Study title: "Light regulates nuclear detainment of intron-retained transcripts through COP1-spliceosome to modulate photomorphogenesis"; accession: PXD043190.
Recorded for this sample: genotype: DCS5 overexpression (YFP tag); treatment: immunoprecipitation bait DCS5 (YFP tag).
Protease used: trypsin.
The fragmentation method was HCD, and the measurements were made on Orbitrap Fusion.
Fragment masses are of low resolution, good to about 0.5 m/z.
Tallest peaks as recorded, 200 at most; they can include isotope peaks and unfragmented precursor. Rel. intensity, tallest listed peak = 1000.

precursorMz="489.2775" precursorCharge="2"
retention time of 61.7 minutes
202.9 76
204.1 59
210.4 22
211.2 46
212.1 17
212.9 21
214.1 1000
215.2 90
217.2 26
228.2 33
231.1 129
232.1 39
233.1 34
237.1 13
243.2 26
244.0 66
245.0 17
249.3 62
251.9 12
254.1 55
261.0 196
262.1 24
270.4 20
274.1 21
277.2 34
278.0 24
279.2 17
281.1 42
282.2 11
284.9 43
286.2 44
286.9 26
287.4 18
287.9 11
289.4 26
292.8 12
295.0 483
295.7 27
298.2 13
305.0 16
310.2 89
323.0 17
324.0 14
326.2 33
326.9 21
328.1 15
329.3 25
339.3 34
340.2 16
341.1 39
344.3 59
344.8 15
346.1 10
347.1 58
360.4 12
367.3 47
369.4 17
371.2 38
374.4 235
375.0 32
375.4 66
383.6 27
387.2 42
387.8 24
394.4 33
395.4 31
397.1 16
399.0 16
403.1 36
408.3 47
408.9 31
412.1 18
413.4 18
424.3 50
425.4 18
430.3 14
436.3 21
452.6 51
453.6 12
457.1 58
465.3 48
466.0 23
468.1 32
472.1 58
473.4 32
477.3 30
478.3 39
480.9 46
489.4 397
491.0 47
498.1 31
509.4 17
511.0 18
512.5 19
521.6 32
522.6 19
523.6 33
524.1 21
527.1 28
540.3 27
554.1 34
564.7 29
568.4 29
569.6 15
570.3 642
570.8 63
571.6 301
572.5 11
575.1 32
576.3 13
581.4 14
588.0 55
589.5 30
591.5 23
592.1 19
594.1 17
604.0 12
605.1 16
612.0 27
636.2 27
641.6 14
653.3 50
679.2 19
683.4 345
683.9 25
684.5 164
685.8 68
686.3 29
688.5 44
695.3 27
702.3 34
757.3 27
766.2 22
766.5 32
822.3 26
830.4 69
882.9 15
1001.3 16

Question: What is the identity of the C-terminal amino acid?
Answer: K (lysine).

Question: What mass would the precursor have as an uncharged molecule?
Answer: It is 976.540 Da, since (m/z − 1.00728) × 2 gives that value.

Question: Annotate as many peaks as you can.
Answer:
- 204.1: y(2)
- 261.0: y(3)
- 295.0: b(2)
- 374.4: y(4)
- 570.3: y(6)
- 683.4: y(7)
- 830.4: y(8)

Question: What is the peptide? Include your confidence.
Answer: FM[Oxidation]IPVIGGK
Assignment confidence: 99%

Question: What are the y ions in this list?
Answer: y2, y3, y4, y6, y7 and y8.

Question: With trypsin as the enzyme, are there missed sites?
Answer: The peptide contains none.